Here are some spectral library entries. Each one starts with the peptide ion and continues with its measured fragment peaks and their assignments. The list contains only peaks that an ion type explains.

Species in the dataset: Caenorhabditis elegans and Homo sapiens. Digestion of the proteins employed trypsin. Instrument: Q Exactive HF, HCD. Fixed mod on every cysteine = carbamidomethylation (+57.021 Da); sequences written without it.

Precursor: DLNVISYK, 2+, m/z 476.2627
72.08: 0.392 imm V
84.08: 0.221 imm K-17
86.10: 1.000 imm L/I
87.06: 0.055 imm N
88.04: 0.070 a(1)
129.10: 0.323 y(1)-18
130.09: 0.196 y(1)-17
136.08: 0.504 imm Y
147.11: 0.304 y(1)
201.12: 0.308 a(2)
229.12: 0.051 b(2)
310.18: 0.065 y(2)
343.16: 0.033 b(3)
397.21: 0.072 y(3)
How sure: high